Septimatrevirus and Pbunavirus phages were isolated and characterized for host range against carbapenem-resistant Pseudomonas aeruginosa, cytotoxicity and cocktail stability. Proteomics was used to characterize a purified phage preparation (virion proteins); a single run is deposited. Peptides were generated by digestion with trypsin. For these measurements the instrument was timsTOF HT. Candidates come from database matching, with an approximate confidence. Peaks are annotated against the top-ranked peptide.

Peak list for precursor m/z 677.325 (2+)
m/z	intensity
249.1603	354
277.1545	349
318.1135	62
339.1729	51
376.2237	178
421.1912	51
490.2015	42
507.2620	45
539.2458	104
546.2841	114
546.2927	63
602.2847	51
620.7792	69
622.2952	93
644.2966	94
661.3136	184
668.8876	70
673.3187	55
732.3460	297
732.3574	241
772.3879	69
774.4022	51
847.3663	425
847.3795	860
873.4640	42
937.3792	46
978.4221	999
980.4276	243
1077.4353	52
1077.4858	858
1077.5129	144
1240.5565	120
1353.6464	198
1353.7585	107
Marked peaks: y4 546.28, y5 661.31, y6 732.36, y7 847.38, y8 978.42, y9 1077.49, y9^2 539.25, y10 1240.56, y10^2 620.78, b2 277.15, b3 376.22, b4 507.26, b5 622.30, y5-17 644.30, a2 249.16, int MDA 318.11
Leading candidate: LYVMDADELER (0.99)
Elemental formula: C58H92N14O21S; Explained intensity: 70%; Backbone bonds with an ion: 7 of 10; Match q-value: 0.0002; Protein match: Uncharacterized protein (A0A6M4B7S3); Protein positions: 79-89